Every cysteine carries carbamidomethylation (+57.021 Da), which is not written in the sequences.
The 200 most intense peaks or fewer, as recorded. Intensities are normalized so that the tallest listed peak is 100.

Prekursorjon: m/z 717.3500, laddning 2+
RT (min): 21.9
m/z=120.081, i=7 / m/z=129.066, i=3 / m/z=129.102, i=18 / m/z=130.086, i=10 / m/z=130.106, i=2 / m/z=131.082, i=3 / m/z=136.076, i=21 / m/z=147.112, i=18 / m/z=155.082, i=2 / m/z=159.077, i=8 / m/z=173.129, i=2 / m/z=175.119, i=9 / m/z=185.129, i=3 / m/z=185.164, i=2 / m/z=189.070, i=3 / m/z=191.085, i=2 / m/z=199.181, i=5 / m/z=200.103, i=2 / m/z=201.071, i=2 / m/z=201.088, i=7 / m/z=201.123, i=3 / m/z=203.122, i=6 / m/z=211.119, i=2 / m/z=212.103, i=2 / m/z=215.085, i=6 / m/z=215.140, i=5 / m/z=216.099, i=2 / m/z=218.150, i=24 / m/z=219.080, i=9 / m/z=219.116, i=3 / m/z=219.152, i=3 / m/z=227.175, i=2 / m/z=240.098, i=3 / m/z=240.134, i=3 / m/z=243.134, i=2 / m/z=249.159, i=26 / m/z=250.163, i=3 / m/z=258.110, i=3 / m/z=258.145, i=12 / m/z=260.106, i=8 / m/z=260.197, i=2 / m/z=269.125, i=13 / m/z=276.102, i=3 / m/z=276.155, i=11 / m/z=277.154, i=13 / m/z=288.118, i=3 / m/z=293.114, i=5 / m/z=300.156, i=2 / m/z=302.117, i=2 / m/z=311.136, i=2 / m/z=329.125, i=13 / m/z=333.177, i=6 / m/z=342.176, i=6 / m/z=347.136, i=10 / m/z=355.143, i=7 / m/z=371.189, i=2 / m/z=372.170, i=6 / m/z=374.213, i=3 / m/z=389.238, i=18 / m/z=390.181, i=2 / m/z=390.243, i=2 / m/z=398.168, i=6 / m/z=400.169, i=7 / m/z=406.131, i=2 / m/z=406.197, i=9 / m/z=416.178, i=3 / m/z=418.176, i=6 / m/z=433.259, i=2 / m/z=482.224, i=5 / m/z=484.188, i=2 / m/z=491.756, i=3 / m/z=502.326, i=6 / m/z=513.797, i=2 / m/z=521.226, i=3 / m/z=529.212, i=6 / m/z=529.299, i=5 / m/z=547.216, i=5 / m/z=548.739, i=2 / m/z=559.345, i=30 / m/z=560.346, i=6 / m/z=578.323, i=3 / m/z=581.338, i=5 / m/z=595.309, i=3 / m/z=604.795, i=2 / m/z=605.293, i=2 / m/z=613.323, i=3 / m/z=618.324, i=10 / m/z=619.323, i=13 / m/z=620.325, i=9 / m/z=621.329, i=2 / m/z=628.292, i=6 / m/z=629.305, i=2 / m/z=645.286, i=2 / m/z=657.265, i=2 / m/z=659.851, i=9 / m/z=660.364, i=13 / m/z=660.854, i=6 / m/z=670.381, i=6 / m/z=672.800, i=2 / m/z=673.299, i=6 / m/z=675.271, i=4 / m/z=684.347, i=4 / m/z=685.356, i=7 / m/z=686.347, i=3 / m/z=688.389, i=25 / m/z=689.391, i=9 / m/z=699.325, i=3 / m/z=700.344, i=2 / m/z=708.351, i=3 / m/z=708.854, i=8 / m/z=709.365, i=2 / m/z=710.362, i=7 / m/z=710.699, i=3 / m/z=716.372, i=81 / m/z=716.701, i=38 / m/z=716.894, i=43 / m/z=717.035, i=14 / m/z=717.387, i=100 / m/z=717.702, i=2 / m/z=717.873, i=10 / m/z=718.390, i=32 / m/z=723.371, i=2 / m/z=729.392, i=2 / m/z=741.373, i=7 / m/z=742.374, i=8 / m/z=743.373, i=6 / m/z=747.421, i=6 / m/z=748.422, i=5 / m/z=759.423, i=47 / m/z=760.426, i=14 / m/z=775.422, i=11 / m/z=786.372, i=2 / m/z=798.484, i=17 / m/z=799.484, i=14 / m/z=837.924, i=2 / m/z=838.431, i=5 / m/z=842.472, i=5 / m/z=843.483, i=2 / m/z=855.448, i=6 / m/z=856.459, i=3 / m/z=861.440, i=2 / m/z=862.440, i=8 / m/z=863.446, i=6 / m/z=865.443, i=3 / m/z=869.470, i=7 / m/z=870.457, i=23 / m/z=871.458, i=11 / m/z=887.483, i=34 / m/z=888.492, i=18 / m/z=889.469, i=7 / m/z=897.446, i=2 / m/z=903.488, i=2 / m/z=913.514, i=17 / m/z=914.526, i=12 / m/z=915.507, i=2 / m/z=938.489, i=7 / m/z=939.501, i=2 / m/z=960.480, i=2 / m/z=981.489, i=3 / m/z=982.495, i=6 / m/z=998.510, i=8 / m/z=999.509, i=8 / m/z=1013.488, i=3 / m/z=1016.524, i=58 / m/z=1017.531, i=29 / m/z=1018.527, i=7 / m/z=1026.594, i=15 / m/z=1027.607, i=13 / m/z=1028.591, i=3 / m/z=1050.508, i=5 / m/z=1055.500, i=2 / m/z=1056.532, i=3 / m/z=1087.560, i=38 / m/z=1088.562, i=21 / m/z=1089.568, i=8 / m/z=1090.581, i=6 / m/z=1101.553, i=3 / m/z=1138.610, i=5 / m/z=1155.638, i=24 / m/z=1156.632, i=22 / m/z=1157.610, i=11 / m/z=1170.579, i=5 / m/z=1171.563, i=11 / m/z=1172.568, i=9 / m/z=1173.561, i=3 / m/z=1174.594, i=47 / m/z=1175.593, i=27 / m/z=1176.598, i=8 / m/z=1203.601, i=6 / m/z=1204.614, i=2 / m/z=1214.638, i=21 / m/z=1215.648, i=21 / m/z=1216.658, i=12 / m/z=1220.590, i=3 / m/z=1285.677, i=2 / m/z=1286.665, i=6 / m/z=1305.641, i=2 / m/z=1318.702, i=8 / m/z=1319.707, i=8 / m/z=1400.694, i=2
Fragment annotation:
| m/z | ion |
|---|---|
| 147.11 | y1 +K |
| 276.16 | y2 +E |
| 389.24 | y3 +L |
| 502.33 | y4 +L |
| 559.35 | y5 +G |
| 688.39 | y6 +Q[Deamidated] |
| 759.42 | y7 +A |
| 887.48 | y8 +Q |
| 1016.52 | y9 +E |
| 1087.56 | y10 +A |
| 1174.59 | y11 +S |
| 1305.64 | y12 +M |
| 129.07 | b2 +AG |
| 260.11 | b3 +M |
| 347.14 | b4 +S |
| 418.18 | b5 +A |
| 547.22 | b6 +E |
| 675.27 | b7 +Q |
| 129.10 | y1-H2O |
| 130.09 | y1-NH3 |
| 258.15 | y2-H2O |
| 670.38 | y6-H2O |
| 869.47 | y8-H2O |
| 870.46 | y8-NH3 |
| 998.51 | y9-H2O |
| 329.13 | b4-H2O |
| 400.17 | b5-H2O |
| 529.21 | b6-H2O |
| 657.27 | b7-H2O |
| 390.18 | a5 |
| 708.35 | prec-H2O^2+ |
| 131.08 | int. SA-CO |
| 159.08 | int. SA |
| 189.07 | int. GM |
| 191.09 | int. MS-CO |
| 199.18 | int. LL-CO |
| 200.10 | int. QA |
| 201.07 | int. MS-H2O |
| 201.09 | int. AE |
| 215.14 | int. LE-CO |
| 219.08 | int. MS |
| 227.18 | int. LL |
| 240.10 | int. EQ-H2O |
| 243.13 | int. LE |
| 258.11 | int. EQ |
| 276.10 | int. GMS |
| 288.12 | int. SAE |
| 300.16 | int. Q[Deamidated]GL |
| 371.19 | int. AQ[Deamidated]GL |
| 416.18 | int. SAEQ |
| 130.11 | y1-H2O 13C |
| 390.24 | y3 13C |
| 560.35 | y5 13C |
| 689.39 | y6 13C |
| 760.43 | y7 13C |
| 871.46 | y8-NH3 13C |
| 888.49 | y8 13C |
| 999.51 | y9-H2O 13C |
| 1017.53 | y9 13C |
| 1018.53 | y9 13C2 |
| 1088.56 | y10 13C |
| 1089.57 | y10 13C2 |
| 1090.58 | y10 13C3 |
| 1175.59 | y11 13C |
| 1176.60 | y11 13C2 |
Leading candidate: AGMSAEQAQ[Deamidated]GLLEK 99%
Calculated mass: 1432.6868 Da; Mass error: -0.9 ppm; Bond coverage: 12 of 13; Observed mass: 1432.685 Da

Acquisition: Sample organism: Homo sapiens. The sample: run type: fraction series; strain: HEK293; material: cells; fraction: 09. Peptides were generated by digestion with trypsin. Fragmentation: HCD.